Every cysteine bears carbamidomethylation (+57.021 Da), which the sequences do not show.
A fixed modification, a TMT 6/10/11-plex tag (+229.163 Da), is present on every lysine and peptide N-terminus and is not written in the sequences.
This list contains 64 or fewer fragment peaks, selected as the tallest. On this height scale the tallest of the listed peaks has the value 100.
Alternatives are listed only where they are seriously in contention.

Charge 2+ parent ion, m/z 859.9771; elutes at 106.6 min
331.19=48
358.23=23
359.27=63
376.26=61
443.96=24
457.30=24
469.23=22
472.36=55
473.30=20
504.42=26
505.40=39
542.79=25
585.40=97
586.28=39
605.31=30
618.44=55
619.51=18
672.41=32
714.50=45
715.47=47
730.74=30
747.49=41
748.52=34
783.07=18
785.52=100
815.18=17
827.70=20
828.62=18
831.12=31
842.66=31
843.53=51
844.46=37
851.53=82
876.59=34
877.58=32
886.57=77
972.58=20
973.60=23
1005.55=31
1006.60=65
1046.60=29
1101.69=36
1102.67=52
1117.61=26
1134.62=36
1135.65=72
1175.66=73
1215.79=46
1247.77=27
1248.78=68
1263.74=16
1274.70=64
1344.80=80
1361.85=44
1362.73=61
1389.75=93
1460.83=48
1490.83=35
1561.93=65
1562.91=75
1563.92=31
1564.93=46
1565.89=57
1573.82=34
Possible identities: {"ELLEEEEIEK": "firm"}
Bond coverage: 9 of 9
Order taken from the database: none
Fragment ions: 376.26 [y1 +K] | 505.40 [y2 +E] | 618.44 [y3 +I] | 747.49 [y4 +E] | 876.59 [y5 +E] | 1005.55 [y6 +E] | 1134.62 [y7 +E] | 1247.77 [y8 +L] | 359.27 [b1 +E] | 472.36 [b2 +L] | 585.40 [b3 +L] | 714.50 [b4 +E] | 843.53 [b5 +E] | 972.58 [b6 +E] | 1101.69 [b7 +E] | 358.23 [y1-H2O] | 1117.61 [y7-NH3] | 331.19 [a1] | 473.30 [b2 M+1] | 586.28 [b3 M+1] | 619.51 [y3 M+1]

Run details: Sample source (organism): Homo sapiens. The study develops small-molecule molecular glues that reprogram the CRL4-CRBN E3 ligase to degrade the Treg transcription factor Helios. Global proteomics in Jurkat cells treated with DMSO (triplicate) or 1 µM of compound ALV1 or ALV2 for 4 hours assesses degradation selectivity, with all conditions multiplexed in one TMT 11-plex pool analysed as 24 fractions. Sample conditions: run type: fraction series; strain: Jurkat; material: cells; health: T-cell acute lymphoblastic leukemia cell line; time: 4 hours; tmt channels: vehicle (DMSO) x3, ALV1 1 µM, ALV2 1 µM; fraction: 21. Digestion protease: trypsin. MS/MS on Orbitrap Fusion Lumos, fragmentation by CID. Expect fragment mass errors of up to 0.5 m/z.